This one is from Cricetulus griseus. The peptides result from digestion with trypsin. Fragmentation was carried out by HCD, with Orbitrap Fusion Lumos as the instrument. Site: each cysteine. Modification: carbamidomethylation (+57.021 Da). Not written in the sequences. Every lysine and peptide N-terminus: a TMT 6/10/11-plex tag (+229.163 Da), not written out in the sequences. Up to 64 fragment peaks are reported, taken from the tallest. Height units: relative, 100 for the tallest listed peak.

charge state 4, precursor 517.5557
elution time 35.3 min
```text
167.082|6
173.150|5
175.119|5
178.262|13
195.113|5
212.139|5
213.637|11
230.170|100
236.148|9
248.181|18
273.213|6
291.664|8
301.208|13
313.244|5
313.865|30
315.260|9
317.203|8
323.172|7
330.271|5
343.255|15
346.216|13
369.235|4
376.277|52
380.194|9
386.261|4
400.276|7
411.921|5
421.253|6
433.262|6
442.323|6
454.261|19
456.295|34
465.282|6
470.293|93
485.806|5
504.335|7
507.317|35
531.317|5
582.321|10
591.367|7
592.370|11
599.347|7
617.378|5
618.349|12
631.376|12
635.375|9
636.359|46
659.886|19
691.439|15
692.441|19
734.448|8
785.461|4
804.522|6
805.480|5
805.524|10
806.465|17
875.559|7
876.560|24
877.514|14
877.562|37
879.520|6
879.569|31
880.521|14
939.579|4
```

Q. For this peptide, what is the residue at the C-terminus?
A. K (lysine).

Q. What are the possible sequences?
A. SHQKPPQGIEMK
Est. probability: 99%
Other candidates: nothing close

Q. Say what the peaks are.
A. 195.113: internal PP, 230.170: intact tag, 291.664: b3^2, 313.865: b4^3, 317.203: b1, 323.172: internal PPQ, 346.216: b5^3, 376.277: y1, 380.194: internal PPQG, 421.253: b7^3, 454.261: b2, 470.293: b4^2, 507.317: y2, 582.321: b3, 618.349: y3-18, 631.376: b7^2, 636.359: y3, 659.886: b8^2, 734.448: y9-18^2, 806.465: y5, 939.579: b4

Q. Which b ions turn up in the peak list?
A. b1, b2, b3, b4, b5, b7 and b8.

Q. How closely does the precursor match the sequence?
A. Taking 517.5552 as the calculated m/z, the error equals +1.1 ppm.